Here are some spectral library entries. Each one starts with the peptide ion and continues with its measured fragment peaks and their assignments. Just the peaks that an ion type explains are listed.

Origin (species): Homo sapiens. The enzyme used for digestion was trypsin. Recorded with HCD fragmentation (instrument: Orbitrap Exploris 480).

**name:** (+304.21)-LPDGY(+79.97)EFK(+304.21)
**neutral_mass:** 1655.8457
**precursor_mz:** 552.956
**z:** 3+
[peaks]
• 102.055[13.0] [Imm-E]
• 120.081[80.4] [Imm-F]
• 136.076[11.1] [Imm-Y]
• 216.042[97.9] [Imm-Y(ph)]
• 305.214[23.0] [tag ion]
• 418.298[100.0] [b1]
• 451.320[83.2] [y1]
• 598.390[40.7] [y2]
• 630.378[19.2] [b3]
• 687.400[25.6] [b4]
Conf.: 99%

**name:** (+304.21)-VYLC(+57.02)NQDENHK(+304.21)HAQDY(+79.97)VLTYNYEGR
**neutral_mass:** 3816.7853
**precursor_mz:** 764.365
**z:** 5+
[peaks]
• 101.071[9.2] [Imm-Q]
• 110.071[14.1] [Imm-H]
• 136.075[100.0] [Imm-Y]
• 175.119[13.2] [y1]
• 216.042[8.4] [Imm-Y(ph)]
• 232.140[27.1] [y2]
• 237.123[20.4] [TY-CO internal]
• 265.118[8.0] [TY internal]
• 275.081[6.2] [C(+57.02)N internal]
• 278.113[7.7] [YN internal]
• 305.214[18.3] [tag ion]
• 361.182[19.7] [y3]
• 404.282[52.3] [b1]
• 524.245[31.2] [y4]
• 539.351[6.5] [a2]
• 567.345[95.0] [b2]
• 621.262[18.3] [y5-NH3]
• 638.289[69.1] [y5]
• 680.429[40.1] [b3]
• 740.048[7.8] [b13+++]
• 782.735[7.6] [b14+++]
• 801.351[62.7] [y6]
• 812.465[6.2] [a4]
• 821.075[26.8] [b15+++]
• 840.460[12.2] [b4]
• 902.085[38.6] [b16+++]
• 902.398[38.5] [y7]
• 935.108[31.9] [b17+++]
• 972.803[10.6] [b18+++]
• 993.449[9.1] [y21+++]
• 1015.483[25.0] [y8]
Conf.: 99%